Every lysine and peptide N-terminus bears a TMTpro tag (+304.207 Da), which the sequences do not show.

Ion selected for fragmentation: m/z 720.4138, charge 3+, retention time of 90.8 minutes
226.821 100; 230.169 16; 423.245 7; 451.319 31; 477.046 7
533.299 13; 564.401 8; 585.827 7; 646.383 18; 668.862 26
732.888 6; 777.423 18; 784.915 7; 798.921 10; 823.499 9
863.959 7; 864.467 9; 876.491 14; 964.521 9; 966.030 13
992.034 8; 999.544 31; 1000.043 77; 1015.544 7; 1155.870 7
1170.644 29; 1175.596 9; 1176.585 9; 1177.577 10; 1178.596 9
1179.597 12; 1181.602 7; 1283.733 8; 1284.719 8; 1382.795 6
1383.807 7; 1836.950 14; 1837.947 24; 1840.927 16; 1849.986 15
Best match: GGNLMVLPLDQMLK with a sodium ion in place of a proton (+21.982 Da) (unlocalised) (0.90)
Assigned peaks: y1 = 451.319; y2 = 564.401; y4 = 823.499; y7 = 1170.644; y7^2 = 585.827; y8 = 1283.733; y9 = 1382.795; b3 = 533.299; b4 = 646.383; b5 = 777.423; b6 = 876.491; y9 13C = 1383.807

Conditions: Proteins were subjected to digestion with trypsin. Data acquired on Orbitrap Fusion Lumos.